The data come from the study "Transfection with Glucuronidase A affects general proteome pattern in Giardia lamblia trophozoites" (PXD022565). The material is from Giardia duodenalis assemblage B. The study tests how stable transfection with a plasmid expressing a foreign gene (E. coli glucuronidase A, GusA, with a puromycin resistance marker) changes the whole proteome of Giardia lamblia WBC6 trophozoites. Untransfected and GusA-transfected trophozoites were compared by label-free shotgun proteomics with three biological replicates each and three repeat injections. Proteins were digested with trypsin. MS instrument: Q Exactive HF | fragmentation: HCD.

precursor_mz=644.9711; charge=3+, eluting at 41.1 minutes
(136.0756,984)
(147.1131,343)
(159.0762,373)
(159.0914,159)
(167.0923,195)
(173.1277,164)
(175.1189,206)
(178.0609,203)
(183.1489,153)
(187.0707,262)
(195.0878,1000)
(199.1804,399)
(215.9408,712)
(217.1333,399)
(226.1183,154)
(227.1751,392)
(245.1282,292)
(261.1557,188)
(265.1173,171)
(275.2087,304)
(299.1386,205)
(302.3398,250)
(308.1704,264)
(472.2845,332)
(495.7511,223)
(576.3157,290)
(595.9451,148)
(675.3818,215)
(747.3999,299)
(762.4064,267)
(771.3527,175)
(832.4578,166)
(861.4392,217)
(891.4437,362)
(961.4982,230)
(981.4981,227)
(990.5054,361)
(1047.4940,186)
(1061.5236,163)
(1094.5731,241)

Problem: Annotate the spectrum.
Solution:
| m/z | ion |
|---|---|
| 147.1131 | y1 |
| 275.2087 | y2 |
| 576.3157 | y4 |
| 675.3818 | y5 |
| 861.4392 | y7 |
| 1047.4940 | y9 |
| 771.3527 | y13++ |
| 595.9451 | y15+++ |
| 245.1282 | b2 |
| 217.1333 | a2 |
| 136.0756 | Imm-Y |
| 159.0914 | Imm-W |

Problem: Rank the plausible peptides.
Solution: FPFYTTEADGEVWDKK (confidence 99%)